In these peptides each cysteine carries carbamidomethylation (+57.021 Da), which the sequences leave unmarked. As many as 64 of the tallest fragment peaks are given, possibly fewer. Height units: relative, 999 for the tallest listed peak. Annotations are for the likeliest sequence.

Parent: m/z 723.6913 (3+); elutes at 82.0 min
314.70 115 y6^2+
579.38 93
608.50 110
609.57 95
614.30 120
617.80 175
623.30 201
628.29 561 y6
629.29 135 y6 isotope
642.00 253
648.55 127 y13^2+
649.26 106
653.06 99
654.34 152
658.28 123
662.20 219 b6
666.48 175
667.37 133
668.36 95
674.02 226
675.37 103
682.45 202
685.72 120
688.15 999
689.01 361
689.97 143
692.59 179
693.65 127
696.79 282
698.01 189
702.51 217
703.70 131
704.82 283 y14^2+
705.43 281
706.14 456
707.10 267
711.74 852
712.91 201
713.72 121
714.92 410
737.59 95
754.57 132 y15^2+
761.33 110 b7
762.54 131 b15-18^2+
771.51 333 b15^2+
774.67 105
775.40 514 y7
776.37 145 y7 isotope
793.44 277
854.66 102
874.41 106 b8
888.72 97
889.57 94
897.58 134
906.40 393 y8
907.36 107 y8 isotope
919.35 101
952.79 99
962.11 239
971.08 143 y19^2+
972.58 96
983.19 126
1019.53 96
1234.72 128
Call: DLYGNVVLSGGSTMFPGIADR (90%)
Modifications: none
Formula: C95H149N25O31S
Share of listed intensity explained: 27%
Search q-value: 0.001

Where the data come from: Enzymatic digestion was performed using trypsin. Method used for fragmentation: CID. Expect fragment mass errors of up to 0.5 m/z.